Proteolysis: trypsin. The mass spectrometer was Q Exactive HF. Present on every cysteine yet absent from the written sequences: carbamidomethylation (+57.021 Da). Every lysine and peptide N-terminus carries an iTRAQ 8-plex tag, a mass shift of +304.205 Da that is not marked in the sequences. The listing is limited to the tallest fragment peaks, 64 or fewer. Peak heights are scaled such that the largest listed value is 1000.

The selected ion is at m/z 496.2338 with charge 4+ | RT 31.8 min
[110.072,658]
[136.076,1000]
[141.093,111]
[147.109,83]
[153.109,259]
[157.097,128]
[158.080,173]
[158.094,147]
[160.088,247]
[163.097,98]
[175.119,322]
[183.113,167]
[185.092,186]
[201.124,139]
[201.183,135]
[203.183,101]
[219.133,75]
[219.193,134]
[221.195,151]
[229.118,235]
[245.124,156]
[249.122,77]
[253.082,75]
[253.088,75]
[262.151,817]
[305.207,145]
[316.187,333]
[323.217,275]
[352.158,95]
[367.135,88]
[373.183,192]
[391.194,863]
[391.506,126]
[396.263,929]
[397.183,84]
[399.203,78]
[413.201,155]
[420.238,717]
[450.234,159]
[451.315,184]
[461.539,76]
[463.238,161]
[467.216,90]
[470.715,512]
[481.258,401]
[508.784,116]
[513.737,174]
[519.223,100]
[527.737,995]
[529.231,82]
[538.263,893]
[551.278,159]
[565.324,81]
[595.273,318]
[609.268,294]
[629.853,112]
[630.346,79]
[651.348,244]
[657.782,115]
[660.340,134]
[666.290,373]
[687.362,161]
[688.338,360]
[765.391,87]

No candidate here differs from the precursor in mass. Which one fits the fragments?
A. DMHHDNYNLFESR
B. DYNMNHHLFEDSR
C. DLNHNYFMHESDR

A, namely DMHHDNYNLFESR. Count of matched b and y ions: 15 for A, 4 for B and 2 for C.

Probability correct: 99%
What each peak is: immonium H 110.072, immonium Y 136.076, y1-NH3 158.094, y1 175.119, y2-NH3 245.124, y2 262.151, b6^3 352.158, int(HDN) 367.135, y3-H2O 373.183, y3 391.194, b4^2 413.201, b1 420.238, b5^2 470.715, b6-NH3^2 519.223, b6^2 527.737, y4 538.263, b2 551.278, b7^2 609.268, y5 651.348, b8-NH3^2 657.782, a3 660.340, b8^2 666.290, b3 688.338, y6 765.391